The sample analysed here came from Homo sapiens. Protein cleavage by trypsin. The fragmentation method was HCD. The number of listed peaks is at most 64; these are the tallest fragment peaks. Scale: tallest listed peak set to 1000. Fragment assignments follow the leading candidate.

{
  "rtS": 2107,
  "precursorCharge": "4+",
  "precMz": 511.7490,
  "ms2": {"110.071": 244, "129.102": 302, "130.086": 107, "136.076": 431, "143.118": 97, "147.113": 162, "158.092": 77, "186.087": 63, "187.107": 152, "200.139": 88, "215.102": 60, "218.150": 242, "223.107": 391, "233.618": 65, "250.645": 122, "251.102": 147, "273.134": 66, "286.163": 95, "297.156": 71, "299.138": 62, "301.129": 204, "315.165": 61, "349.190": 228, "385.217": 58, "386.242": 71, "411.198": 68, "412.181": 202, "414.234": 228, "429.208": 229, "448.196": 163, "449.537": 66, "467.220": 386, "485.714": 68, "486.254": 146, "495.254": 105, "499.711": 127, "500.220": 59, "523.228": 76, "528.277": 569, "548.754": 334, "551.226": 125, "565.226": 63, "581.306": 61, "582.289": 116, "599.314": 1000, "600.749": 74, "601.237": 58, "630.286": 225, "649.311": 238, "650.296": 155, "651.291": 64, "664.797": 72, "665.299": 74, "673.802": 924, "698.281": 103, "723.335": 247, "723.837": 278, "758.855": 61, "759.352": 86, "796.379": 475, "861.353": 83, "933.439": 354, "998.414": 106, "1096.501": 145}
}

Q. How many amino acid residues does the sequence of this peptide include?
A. Length: 17 residues.

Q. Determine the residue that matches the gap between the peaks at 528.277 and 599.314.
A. The gap is 71.037, which matches alanine (A), residue mass 71.037.

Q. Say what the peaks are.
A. 147.113 [y1+] | 218.150 [y2+] | 349.190 [y3+] | 649.311 [y5+] | 796.379 [y6+] | 933.439 [y7+] | 467.220 [y7++] | 1096.501 [y8+] | 548.754 [y8++] | 630.286 [y9++] | 673.802 [y10++] | 449.537 [y10+++] | 723.335 [y11++] | 758.855 [y12++] | 186.087 [b2+] | 429.208 [b4+] | 528.277 [b5+] | 599.314 [b6+] | 129.102 [y1-H2O+] | 130.086 [y1-NH3+] | 200.139 [y2-H2O+] | 664.797 [y10-H2O++] | 297.156 [b3-NH3+] | 411.198 [b4-H2O+] | 412.181 [b4-NH3+] | 581.306 [b6-H2O+] | 582.289 [b6-NH3+] | 158.092 [a2+] | 187.107 [int(VS)] | 215.102 [int(DV)] | 223.107 [int(SY-CO)] | 251.102 [int(SY)] | 273.134 [int(YH-CO)] | 301.129 [int(YH)] | 315.165 [int(AKD)] | 414.234 [int(AKDV)] | 448.196 [int(YHF)] | 551.226 [int(SYYH)] | 110.071 [imm H] | 136.076 [imm Y] | 665.299 [y10-H2O++ M+1] | 723.837 [y11++ M+1] | 759.352 [y12++ M+1]

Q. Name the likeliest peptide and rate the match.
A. NAKDVAVSYYHFYHMAK
Assignment confidence: 99%

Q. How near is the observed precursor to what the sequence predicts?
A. theoretical_mz=511.7491; error=-0.2 ppm.

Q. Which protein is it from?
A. Sulfotransferase 1A1 (SULT1A1, P50225), residues 131 to 147; number of other genes with the same peptide: 1.

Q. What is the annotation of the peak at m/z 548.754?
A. m/z 548.754 is labelled y8++, which refers to the last 8 residues (YHFYHMAK), charge 2+.

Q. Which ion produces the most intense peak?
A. mz=599.314; ion=b6+; description=the first 6 residues (NAKDVA), charge 1+